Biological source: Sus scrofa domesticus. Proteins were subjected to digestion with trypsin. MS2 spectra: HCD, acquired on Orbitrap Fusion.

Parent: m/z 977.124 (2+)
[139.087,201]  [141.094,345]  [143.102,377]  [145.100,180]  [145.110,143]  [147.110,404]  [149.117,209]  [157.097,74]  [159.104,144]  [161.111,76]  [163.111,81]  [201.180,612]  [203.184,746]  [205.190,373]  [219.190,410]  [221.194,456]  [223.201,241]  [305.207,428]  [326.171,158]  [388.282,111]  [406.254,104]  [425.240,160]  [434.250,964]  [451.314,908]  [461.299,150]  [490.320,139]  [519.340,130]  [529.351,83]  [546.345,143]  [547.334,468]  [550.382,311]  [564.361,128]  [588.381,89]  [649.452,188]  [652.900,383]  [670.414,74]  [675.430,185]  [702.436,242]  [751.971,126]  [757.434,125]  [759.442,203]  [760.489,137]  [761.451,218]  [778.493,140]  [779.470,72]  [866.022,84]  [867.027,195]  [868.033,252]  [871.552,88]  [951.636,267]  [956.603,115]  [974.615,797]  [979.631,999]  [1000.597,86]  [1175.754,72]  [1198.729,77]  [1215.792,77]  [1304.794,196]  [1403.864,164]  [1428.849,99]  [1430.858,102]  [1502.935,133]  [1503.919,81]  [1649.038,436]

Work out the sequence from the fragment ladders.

The precursor at m/z 977.124 with charge 2+ has a neutral mass of 1952.233 Da.

Start at 19.018 (water plus a proton) and follow the y series from the C-terminus:
y1 451.314: +432.296 = K(+304.21)
y2 550.382: +99.068 = V
y3 649.452: +99.070 = V
y4 778.493: +129.041 = E
y6 974.615: +196.122 = possibly P + V (order not shown)
Subtracting the last y ion from MH+: 978.63 = a gap, left open

For the b series, read from the N-terminus and start from a proton (1.007):
b1 434.250: +433.243 = E with the terminal +304.21
b2 547.334: +113.084 = L/I
b3 979.631: +432.297 = K(+304.21)
b5 1175.754: +196.123 = possibly P + V (order not shown)
b6 1304.794: +129.040 = E
b7 1403.864: +99.070 = V
b8 1502.935: +99.071 = V
The last b ion falls 432.30 short of MH+ minus water, which corresponds to K(+304.21)

These singly charged ions give only part of the sequence: (+304.21)-ELK(+304.21)(196.123 Da)EVVK(+304.21). Mass does not tell L from I, so L stands for either.

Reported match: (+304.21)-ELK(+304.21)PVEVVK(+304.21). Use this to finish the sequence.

PV weighs 196.121, for the gap of 196.123.
Calculated mass 1952.244 Da; observed 1952.233 Da.

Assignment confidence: 99%
Annotated peaks:
979.631: b3
434.250: b1
451.314: y1
974.615: y6
547.334: b2
652.900: b6²⁺
550.382: y2
951.636: a3
702.436: b7²⁺
1304.794: b6
649.452: y3
1403.864: b7
425.240: int. PVEV
326.171: int. PVE
778.493: y4
760.489: y4-H2O
1502.935: b8
519.340: a2
751.971: b8²⁺
956.603: y6-H2O
406.254: a1
588.381: b5²⁺
1175.754: b5